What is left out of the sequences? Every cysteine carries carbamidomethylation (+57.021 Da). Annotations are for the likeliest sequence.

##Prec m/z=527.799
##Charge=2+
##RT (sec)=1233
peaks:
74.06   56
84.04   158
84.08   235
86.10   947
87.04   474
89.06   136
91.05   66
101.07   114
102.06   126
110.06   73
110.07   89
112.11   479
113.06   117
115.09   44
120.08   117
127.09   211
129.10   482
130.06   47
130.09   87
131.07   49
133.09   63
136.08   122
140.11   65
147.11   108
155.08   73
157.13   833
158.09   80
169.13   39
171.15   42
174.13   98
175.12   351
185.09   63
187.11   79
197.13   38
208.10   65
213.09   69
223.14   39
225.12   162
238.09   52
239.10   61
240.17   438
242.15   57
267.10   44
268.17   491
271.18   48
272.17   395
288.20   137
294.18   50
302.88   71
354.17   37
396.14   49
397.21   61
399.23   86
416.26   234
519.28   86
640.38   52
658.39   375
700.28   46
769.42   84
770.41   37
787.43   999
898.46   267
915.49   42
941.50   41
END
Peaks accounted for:
* 175.12 = y1
* 288.20 = y2
* 416.26 = y3
* 658.39 = y5
* 787.43 = y6
* 915.49 = y7
* 140.11 = b1
* 268.17 = b2
* 397.21 = b3
* 158.09 = y1-NH3
* 271.18 = y2-NH3
* 399.23 = y3-NH3
* 640.38 = y5-H2O
* 769.42 = y6-H2O
* 770.41 = y6-NH3
* 898.46 = y7-NH3
* 112.11 = a1
* 240.17 = a2
* 519.28 = precursor-NH3++
* 242.15 = int. IQ
* 84.04 = imm. E-H2O
* 86.10 = imm. L/I
* 101.07 = imm. Q
* 102.06 = imm. E
Proposed sequence: (+26)-LQEEIQLR
Certainty: 90%
Mods: an acetaldehyde adduct on the N-terminus
Intensity explained: 54%
Backbone bonds with an ion: 6 of 7
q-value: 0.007
Protein: Desmin (Des, P31001)
Residues: 193-200
Organism: Mus musculus
Residues whose order the peaks leave open: E4-I5

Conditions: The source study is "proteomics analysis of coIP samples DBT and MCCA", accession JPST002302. Taxonomy: Mus musculus. Sample conditions: genotype: wild type; treatment: IgG control pull-down. The sample was digested using trypsin. Instrument: Q Exactive; fragmentation: HCD.